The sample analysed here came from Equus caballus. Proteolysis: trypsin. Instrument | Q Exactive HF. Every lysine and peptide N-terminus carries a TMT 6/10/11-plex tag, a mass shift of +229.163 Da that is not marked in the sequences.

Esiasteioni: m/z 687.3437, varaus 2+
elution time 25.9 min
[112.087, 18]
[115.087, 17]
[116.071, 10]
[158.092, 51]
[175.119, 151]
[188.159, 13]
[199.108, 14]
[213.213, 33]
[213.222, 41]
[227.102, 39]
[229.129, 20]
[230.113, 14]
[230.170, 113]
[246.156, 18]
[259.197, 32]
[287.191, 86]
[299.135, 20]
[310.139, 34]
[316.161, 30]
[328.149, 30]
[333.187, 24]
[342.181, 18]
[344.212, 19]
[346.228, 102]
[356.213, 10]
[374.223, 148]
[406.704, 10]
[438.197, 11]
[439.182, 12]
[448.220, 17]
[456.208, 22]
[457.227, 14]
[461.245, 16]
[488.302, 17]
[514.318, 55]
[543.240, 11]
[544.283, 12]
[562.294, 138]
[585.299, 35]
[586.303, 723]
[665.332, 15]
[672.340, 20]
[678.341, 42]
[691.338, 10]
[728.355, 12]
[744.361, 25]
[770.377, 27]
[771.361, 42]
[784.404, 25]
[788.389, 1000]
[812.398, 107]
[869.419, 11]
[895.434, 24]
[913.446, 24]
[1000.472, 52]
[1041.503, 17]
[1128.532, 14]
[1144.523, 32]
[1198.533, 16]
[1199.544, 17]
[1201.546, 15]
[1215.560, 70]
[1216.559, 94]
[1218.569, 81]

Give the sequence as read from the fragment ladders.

The neutral mass of the precursor (m/z 687.3437, 2+) is 1372.673 Da.

y ions in order from the C-terminus, measured from water plus a proton (19.018):
y1 175.119: +156.101 = R
y2 246.156: +71.037 = A
y3 333.187: +87.031 = S
y4 461.245: +128.058 = Q
y5 562.294: +101.049 = T
y6 691.338: +129.044 = E
y7 788.389: +97.051 = P
y9 1000.472: +212.083 = maybe D + P; order not shown
Delta mass, final y ion to intact peptide (MH+): 373.21 = maybe G + S, after taking off the terminal +229.16; order not shown

The b series goes from the N-terminus, and its starting value is a proton (1.007):
b1 287.191: +286.184 = G with the terminal +229.16
b2 374.223: +87.032 = S
b4 586.303: +212.080 = maybe D + P; order not shown
b6 812.398: +226.095 = maybe E + P; order not shown
b7 913.446: +101.048 = T
b8 1041.503: +128.057 = Q
b9 1128.532: +87.029 = S
Last b ion to whole peptide (MH+, less water): 227.14 = maybe A + R, or L/I + N, or Q + V; order not shown

Together the steps give GS[212.080 Da]PETQSAR, with each open stretch written as its mass.

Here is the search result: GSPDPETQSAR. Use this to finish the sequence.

PD accounts for the 212.080 gap (calc. 212.080).
Its calculated mass is 1372.679 Da, and the precursor gives 1372.673.

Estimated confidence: confident
Annotated peaks: 112.087 -> R-NH3 immonium | 158.092 -> y_1-NH3 | 175.119 -> y_1 | 199.108 -> int PE-CO | 227.102 -> int PE | 229.129 -> y_2-NH3 | 230.113 -> int TQ | 230.170 -> whole tag | 246.156 -> y_2 | 259.197 -> a_1 | 287.191 -> b_1 | 310.139 -> int PDP | 316.161 -> y_3-NH3 | 328.149 -> int PET | 333.187 -> y_3 | 346.228 -> a_2 | 356.213 -> b_2-H2O | 374.223 -> b_2 | 439.182 -> int PDPE | 456.208 -> int PETQ | 461.245 -> y_4 | 543.240 -> int PETQS | 544.283 -> y_5-H2O | 562.294 -> y_5 | 586.303 -> b_4 | 678.341 -> parent-H2O++ | 691.338 -> y_6 | 770.377 -> y_7-H2O | 771.361 -> y_7-NH3 | 784.404 -> a_6 | 788.389 -> y_7 | 812.398 -> b_6 | 895.434 -> b_7-H2O | 913.446 -> b_7 | 1000.472 -> y_9 | 1041.503 -> b_8 | 1128.532 -> b_9